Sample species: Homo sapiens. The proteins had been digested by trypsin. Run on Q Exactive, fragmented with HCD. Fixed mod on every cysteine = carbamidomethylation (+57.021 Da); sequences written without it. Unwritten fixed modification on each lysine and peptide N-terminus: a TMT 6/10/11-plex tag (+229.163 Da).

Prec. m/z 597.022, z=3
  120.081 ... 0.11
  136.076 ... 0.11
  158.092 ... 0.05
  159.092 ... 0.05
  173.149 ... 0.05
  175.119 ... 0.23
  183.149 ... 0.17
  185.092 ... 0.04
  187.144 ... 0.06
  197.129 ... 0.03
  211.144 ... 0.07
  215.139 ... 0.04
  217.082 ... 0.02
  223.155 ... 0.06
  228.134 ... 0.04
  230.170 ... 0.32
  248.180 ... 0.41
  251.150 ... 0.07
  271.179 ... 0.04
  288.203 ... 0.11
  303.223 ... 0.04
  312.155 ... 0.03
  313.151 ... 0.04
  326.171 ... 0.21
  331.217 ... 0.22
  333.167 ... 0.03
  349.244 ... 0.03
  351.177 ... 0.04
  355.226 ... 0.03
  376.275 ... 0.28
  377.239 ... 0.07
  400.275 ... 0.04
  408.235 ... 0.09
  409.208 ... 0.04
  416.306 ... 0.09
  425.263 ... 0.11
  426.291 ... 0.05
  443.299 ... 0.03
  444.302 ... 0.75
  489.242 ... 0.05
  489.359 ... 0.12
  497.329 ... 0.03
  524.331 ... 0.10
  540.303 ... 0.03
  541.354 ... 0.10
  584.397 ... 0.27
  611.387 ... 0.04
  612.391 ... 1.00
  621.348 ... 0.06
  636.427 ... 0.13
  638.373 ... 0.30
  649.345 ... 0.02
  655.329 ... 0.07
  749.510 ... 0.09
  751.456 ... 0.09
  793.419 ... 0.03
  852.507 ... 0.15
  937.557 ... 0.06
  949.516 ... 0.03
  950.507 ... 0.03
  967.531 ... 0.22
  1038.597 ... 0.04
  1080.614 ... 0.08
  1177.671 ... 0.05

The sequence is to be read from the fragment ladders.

A precursor at m/z 597.022 with charge 3+ means a neutral mass of 1788.044 Da.

The y ladder begins at 19.018 (water plus a proton) and is read from the C-terminus:
y1 175.119: +156.101 = R
y2 288.203: +113.084 = L/I
y3 425.263: +137.060 = H
y4 524.331: +99.068 = V
y5 638.373: +114.042 = N
y6 751.456: +113.083 = L/I
y7 852.507: +101.051 = T
y8 967.531: +115.024 = D
y9 1080.614: +113.083 = L/I
y10 1177.671: +97.057 = P
From: last y ion; to: whole peptide (MH+); difference: 611.38 = a gap (residues unknown)

In the b series, reading runs from the N-terminus and begins at a proton (1.007):
b1 331.217: +330.210 = T with the terminal +229.16
b2 444.302: +113.085 = L/I
b3 541.354: +97.052 = P
b4 612.391: +71.037 = A
b 937.557: +325.166 = a gap (residues unknown)
b 1038.597: +101.040 = T

Sequence matched: TLPAPLDTINVHLR (theoretical mass 1788.046 Da). The mass differences alone cannot distinguish L from I.

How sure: very strong
Assigned peaks:
158.092 y1-NH3
175.119 y1
183.149 int. LP-CO
187.144 int. TI-CO
197.129 int. TI-H2O
211.144 int. LP
215.139 int. TI
217.082 int. DT
223.155 int. HL-CO
228.134 int. IN
230.170 cleaved tag
251.150 int. HL
271.179 y2-NH3
288.203 y2
303.223 a1
326.171 int. PLD
331.217 b1
351.177 int. NVH
408.235 y3-NH3
416.306 a2
425.263 y3
426.291 b2-H2O
444.302 b2
524.331 y4
540.303 int. PLDTI
541.354 b3
584.397 a4
612.391 b4
621.348 y5-NH3
638.373 y5
751.456 y6
852.507 y7
937.557 b7
949.516 y8-H2O
950.507 y8-NH3
967.531 y8
1038.597 b8
1080.614 y9
1177.671 y10